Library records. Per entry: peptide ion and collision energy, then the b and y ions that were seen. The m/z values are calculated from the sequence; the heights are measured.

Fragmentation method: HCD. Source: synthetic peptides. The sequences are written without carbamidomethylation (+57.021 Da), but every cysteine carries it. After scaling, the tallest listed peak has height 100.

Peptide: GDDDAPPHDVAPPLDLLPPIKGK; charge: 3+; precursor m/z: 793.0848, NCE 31
  173.056	1 (b(2))
  204.134	3 (y(2))
  288.083	2 (b(3))
  320.213	10 (y(6)^2)
  332.229	5 (y(3))
  403.110	2 (b(4))
  474.147	5 (b(5))
  510.207	2 (b(10)^2)
  542.366	9 (y(5))
  545.725	1 (b(11)^2)
  571.199	1 (b(6))
  594.252	8 (b(12)^2)
  595.879	2 (y(11)^2)
  639.419	100 (y(6))
  642.778	5 (b(13)^2)
  644.405	23 (y(12)^2)
  699.320	2 (b(14)^2)
  752.503	10 (y(7))
  756.834	7 (b(15)^2)
  813.376	7 (b(16)^2)
  865.587	4 (y(8))
  869.918	1 (b(17)^2)
  920.338	3 (b(9))
  952.554	7 (y(18)^2)
  980.614	9 (y(9))
  1019.406	6 (b(10))
  1090.444	39 (b(11))
  1093.698	3 (y(10))
  1187.496	1 (b(12))
  1190.751	6 (y(11))
  1287.803	2 (y(12))
  1512.660	5 (b(15))
  1625.744	2 (b(16))

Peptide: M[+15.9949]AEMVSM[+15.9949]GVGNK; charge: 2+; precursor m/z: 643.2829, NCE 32
  147.113	17 (y(1))
  219.080	100 (b(2))
  261.156	11 (y(2))
  318.177	44 (y(3))
  348.122	92 (b(3))
  417.246	11 (y(4))
  474.267	29 (y(5))
  479.163	26 (b(4))
  578.231	8 (b(5))
  621.302	14 (y(6))
  708.334	74 (y(7))
  807.403	44 (y(8))
  869.320	3 (b(8))
  938.443	48 (y(9))
  1067.486	35 (y(10))
  1138.523	10 (y(11))

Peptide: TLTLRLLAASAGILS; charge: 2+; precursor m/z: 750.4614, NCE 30
  106.050	2 (y(1))
  215.139	7 (b(2))
  219.134	38 (y(2))
  441.792	2 (b(8)^2)
  477.311	6 (b(9)^2)
  520.827	7 (b(10)^2)
  556.345	6 (b(11)^2)
  584.856	24 (b(12)^2)
  585.372	18 (b(5))
  641.398	2 (b(13)^2)
  698.456	2 (b(6))
  811.540	20 (b(7))
  882.577	16 (b(8))
  953.614	21 (b(9))
  1040.646	10 (b(10))
  1111.683	12 (b(11))
  1168.705	100 (b(12))
  1281.789	46 (b(13))
  1285.784	2 (y(13))

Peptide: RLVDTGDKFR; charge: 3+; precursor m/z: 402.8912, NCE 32
  175.119	20 (y(1))
  225.645	5 (y(3)^2)
  270.192	23 (b(2))
  283.158	8 (y(4)^2)
  311.669	20 (y(5)^2)
  322.187	47 (y(2))
  362.193	36 (y(6)^2)
  369.261	34 (b(3))
  450.282	44 (y(3))
  484.288	100 (b(4))
  565.309	23 (y(4))
  585.336	4 (b(5))
  622.331	46 (y(5))
  642.357	7 (b(6))
  723.378	8 (y(6))
  757.384	12 (b(7))
  838.405	3 (y(7))

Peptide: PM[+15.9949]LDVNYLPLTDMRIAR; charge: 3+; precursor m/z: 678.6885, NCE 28
  175.119	5 (y(1))
  245.095	45 (b(2))
  323.694	22 (y(5)^2)
  358.180	9 (b(3))
  473.206	12 (b(4))
  536.800	21 (y(9)^2)
  572.275	5 (b(5))
  593.342	12 (y(10)^2)
  646.382	7 (y(5))
  674.874	16 (y(11)^2)
  686.318	5 (b(6))
  731.895	43 (y(12)^2)
  781.430	40 (y(13)^2)
  838.943	52 (y(14)^2)
  849.381	3 (b(7))
  895.485	100 (y(15)^2)
  962.465	2 (b(8))
  969.003	22 (y(16)^2)
  1072.593	5 (y(9))

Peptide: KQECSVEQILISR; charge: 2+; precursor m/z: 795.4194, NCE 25
  175.119	16 (y(1))
  257.161	22 (b(2))
  262.151	42 (y(2))
  375.235	31 (y(3))
  386.203	23 (b(3))
  488.319	35 (y(4))
  546.234	8 (b(4))
  551.763	4 (b(9)^2)
  601.403	15 (y(5))
  602.821	1 (y(10)^2)
  608.306	3 (b(10)^2)
  633.266	5 (b(5))
  729.462	35 (y(6))
  731.372	54 (y(12)^2)
  732.334	16 (b(6))
  858.504	54 (y(7))
  861.377	15 (b(7))
  957.573	19 (y(8))
  989.436	5 (b(8))
  1044.605	37 (y(9))
  1102.520	16 (b(9))
  1204.635	51 (y(10))
  1215.604	14 (b(10))
  1328.688	18 (b(11))
  1333.678	100 (y(11))
  1415.720	5 (b(12))
  1461.737	35 (y(12))

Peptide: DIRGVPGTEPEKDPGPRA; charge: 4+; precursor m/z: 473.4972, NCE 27
  229.118	3 (b(2))
  249.145	18 (y(5)^2)
  271.158	3 (b(5)^2)
  306.659	1 (y(6)^2)
  319.685	6 (b(6)^2)
  322.838	22 (y(9)^3)
  343.209	7 (y(3))
  348.195	4 (b(7)^2)
  370.706	4 (y(7)^2)
  385.219	1 (b(3))
  398.719	7 (b(8)^2)
  400.230	7 (y(4))
  427.226	8 (b(12)^3)
  435.227	3 (y(8)^2)
  442.241	8 (b(4))
  450.893	68 (y(13)^3)
  463.241	3 (b(9)^2)
  483.754	93 (y(9)^2)
  497.283	100 (y(5))
  541.309	88 (b(5))
  548.275	6 (y(10)^2)
  554.957	4 (y(16)^3)
  598.799	6 (y(11)^2)
  612.310	6 (y(6))
  627.310	15 (y(12)^2)
  675.836	26 (y(13)^2)
  695.383	12 (b(7))
  697.849	3 (b(13)^2)
  740.405	14 (y(7))
  796.431	7 (b(8))
  925.474	4 (b(9))
  966.500	3 (y(9))